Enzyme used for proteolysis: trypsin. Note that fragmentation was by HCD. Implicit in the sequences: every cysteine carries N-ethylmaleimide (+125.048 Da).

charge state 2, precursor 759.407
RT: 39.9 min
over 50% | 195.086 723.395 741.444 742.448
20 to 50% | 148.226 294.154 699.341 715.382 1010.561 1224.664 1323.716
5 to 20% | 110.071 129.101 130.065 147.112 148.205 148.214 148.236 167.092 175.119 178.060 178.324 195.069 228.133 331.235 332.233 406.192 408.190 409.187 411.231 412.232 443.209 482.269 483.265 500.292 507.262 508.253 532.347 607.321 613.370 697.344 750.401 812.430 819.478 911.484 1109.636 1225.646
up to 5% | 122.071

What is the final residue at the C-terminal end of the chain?
Lysine, K.

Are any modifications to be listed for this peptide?
Yes, list deamidation on N4.

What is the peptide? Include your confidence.
GHVN(deam)VVVIGHVDSGK 99%

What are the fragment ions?
imm(H) (110.07); y1-H2O (129.10); y1 (147.11); a2 (167.09); b2 (195.09); b3 (294.15); y4 (406.19); b4 (409.19); b5 (508.25); b6 (607.32); y7 (699.34); prec-H2O++ (750.40); y8 (812.43); b8 (819.48); y9 (911.48); y10 (1010.56); y11 (1109.64); y12 (1224.66); y13 (1323.72)